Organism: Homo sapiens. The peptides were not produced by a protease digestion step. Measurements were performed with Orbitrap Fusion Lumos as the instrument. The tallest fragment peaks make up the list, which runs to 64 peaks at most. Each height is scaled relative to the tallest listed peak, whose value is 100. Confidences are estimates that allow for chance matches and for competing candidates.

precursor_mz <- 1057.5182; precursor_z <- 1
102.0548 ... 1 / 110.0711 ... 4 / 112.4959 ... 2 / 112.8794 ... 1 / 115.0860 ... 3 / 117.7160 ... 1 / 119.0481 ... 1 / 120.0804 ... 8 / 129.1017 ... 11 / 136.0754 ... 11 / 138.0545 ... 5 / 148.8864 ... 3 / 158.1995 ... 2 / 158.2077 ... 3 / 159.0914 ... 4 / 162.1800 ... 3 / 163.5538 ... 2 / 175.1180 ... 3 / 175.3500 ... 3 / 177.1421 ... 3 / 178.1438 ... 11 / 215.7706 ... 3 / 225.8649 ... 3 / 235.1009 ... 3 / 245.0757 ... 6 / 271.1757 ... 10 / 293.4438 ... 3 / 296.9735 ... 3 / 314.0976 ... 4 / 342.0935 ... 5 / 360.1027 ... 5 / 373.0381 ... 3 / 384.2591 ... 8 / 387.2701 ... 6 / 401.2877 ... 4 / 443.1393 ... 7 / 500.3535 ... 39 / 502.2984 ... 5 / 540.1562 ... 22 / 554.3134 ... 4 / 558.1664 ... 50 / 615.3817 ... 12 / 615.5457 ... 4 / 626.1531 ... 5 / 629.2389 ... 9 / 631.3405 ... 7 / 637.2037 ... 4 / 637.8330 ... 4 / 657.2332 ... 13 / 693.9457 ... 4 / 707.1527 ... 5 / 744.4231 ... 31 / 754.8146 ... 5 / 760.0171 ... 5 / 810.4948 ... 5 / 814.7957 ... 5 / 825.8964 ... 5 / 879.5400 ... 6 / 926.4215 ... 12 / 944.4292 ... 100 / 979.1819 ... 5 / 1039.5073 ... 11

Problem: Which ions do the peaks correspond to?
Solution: 401.2877 y_3 | 500.3535 y_4 | 615.3817 y_5 | 744.4231 y_6 | 314.0976 b_3 | 443.1393 b_4 | 558.1664 b_5 | 657.2332 b_6 | 926.4215 b_8 | 540.1562 b_5-H2O | 629.2389 a_6 | 1039.5073 parent-H2O | 342.0935 internal DED-H2O | 360.1027 internal DED | 102.0548 imm(E)

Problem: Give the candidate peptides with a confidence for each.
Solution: [Gln->pyro-Glu]-QSDEDVIRL (99%)